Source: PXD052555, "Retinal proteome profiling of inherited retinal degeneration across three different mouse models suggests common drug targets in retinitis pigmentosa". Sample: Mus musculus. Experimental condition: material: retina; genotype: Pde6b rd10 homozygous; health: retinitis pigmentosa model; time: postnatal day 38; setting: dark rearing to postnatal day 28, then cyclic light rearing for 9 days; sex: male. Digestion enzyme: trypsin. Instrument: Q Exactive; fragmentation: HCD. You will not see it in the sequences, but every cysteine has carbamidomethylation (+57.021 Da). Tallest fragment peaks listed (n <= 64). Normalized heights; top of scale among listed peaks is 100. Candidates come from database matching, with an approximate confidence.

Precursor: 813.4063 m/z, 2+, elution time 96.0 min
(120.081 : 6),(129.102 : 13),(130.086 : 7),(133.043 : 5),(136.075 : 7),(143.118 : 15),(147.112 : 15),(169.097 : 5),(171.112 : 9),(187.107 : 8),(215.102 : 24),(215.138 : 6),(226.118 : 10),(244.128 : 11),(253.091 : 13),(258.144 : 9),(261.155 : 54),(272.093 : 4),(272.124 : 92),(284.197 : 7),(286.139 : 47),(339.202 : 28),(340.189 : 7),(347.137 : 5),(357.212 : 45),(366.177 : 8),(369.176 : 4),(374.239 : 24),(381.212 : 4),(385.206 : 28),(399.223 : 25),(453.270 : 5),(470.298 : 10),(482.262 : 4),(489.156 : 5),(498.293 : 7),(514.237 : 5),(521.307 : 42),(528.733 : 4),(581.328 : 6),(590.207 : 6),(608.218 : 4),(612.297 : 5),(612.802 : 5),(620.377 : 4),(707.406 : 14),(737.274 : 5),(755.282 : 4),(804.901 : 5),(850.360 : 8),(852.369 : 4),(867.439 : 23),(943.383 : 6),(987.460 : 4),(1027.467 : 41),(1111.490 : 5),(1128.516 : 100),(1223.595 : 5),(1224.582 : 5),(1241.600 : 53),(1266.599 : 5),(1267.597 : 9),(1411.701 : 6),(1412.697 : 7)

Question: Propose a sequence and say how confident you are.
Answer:
* VDGLLTCCSVFINK (prob. 99%)

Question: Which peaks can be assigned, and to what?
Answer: 1128.52 is y9, 272.12 is b3, 261.16 is y2, 1241.60 is y10, 286.14 is int DGL, 357.21 is y3-NH3, 521.31 is y4, 1027.47 is y8, 385.21 is b4, 399.22 is int DGLL, 215.10 is b2, 374.24 is y3, 867.44 is y7, 143.12 is int GL-CO, 147.11 is y1, 707.41 is y6, 129.10 is y1-H2O, 244.13 is a3, 470.30 is a5, 171.11 is int GL, 187.11 is a2, 498.29 is b5, 284.20 is int GLL, 130.09 is y1-NH3, 1412.70 is y12+i, 581.33 is b6-H2O, 1411.70 is y12, 215.14 is int LT, 120.08 is F immonium, 612.80 is y10-H2O^2+i, 347.14 is int CSV, 1224.58 is y10-NH3, 514.24 is y8^2, 612.30 is y10-H2O^2, 133.04 is C(cam) immonium, 1111.49 is y9-NH3, 1223.60 is y10-H2O, 620.38 is y5

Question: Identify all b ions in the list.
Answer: b2, b3, b4 and b5.

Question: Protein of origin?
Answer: N(G),N(G)-dimethylarginine dimethylaminohydrolase 1 (Ddah1, Q9CWS0), residues 268 to 281.

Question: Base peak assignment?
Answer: The peak at m/z 1128.516 is y9: the last 9 residues (TCCSVFINK), charge 1+.